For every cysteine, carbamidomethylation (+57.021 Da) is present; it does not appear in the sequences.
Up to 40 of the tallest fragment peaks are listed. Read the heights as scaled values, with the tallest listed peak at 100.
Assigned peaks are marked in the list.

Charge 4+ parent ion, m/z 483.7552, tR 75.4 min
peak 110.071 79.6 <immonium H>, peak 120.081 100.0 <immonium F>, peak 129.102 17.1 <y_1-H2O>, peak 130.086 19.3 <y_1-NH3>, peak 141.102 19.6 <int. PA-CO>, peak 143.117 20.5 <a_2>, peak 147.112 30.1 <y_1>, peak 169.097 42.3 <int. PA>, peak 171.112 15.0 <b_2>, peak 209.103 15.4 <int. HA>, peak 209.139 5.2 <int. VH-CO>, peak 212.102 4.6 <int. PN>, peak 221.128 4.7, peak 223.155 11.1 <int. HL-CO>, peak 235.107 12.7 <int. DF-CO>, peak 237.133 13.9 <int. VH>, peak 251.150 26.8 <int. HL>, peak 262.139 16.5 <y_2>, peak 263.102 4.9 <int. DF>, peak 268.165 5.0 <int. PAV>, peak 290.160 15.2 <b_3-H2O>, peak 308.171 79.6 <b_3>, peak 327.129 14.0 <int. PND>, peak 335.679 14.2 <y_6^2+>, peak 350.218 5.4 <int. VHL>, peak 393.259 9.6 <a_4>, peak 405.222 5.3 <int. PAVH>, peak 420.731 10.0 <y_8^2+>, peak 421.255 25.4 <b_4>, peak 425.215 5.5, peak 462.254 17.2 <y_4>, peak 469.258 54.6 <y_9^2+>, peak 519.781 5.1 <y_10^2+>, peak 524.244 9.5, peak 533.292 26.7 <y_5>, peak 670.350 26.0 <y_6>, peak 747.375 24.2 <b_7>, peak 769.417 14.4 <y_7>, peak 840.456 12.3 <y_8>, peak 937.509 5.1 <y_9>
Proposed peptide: AVHLPNDFTPAVHASLDK
Probability correct: 0.99
PTMs: none | Calculated monoisotopic mass: 1930.9901 Da | Intensity explained: 98%

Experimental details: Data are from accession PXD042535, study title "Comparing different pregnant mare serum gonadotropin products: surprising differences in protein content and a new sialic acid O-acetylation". The sample under study is from Equus caballus. 50 µg of each product digested by modified FASP (3K MWCO filter, DTT reduction, iodoacetamide alkylation) with trypsin or GluC for 16 h, C18 ZipTip desalting; LC-MS/MS on Q Exactive. The sample: material: pregnant mare serum gonadotropin product; product: company D. Digestion enzyme: trypsin. Measured on Q Exactive.